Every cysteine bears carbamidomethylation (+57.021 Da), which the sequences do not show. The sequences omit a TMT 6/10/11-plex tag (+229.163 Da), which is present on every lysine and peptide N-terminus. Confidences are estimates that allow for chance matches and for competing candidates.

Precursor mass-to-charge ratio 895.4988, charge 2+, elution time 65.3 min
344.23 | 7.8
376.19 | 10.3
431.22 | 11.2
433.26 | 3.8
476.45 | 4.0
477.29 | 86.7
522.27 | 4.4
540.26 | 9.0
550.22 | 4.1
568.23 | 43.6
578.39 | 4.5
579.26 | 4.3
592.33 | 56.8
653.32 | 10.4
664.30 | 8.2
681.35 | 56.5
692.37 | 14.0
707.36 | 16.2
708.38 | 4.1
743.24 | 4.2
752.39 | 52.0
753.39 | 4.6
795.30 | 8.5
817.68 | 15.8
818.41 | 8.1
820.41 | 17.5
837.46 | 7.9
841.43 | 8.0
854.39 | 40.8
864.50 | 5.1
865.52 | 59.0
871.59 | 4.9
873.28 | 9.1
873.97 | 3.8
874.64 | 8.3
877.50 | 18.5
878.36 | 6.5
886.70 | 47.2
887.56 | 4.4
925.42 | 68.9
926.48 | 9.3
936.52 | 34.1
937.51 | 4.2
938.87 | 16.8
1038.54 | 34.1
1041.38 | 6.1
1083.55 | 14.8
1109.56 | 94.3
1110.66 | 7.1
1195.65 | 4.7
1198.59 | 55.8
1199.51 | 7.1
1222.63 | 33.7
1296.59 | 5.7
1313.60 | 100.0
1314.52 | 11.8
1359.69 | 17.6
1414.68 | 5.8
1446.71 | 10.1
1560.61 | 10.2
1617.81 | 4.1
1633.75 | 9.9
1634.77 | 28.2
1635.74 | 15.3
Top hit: NSHIAIAFDDTK (0.99)
PTMs: only the fixed ones; Chemical formula: C74[13C]8H130N18[15N]2O24; Backbone bonds with an ion: 11 of 11; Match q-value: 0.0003
Interpreted peaks: 1313.60 = b10 | 1109.56 = y8 | 477.29 = y2 | 925.42 = y6 | 865.52 = b6 | 592.33 = y3 | 681.35 = b4 | 1198.59 = b9 | 752.39 = b5 | 886.70 = parent-H2O^2 | 568.23 = b3 | 854.39 = y5 | 936.52 = b7 | 1038.54 = y7 | 1222.63 = y9 | 1359.69 = y10 | 707.36 = y4 | 1083.55 = b8 | 1314.52 = b10 iso1 | 431.22 = b2 | 653.32 = a4 | 376.19 = y1 | 1446.71 = y11 | 926.48 = y6 iso1 | 540.26 = a3 | 664.30 = b4-NH3 | 344.23 = b1 | 1199.51 = b9 iso1 | 1110.66 = y8 iso1 | 1414.68 = b11 | 1296.59 = b10-NH3 | 753.39 = b5 iso1 | 937.51 = b7 iso1 | 550.22 = b3-H2O | 708.38 = y4 iso1 | 433.26 = b6^2

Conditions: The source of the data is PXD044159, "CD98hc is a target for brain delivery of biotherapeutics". Organism(s): Homo sapiens. Digestion of the proteins employed trypsin. MS instrument: Orbitrap Fusion | fragmentation: CID. Expect fragment mass errors of up to 0.5 m/z.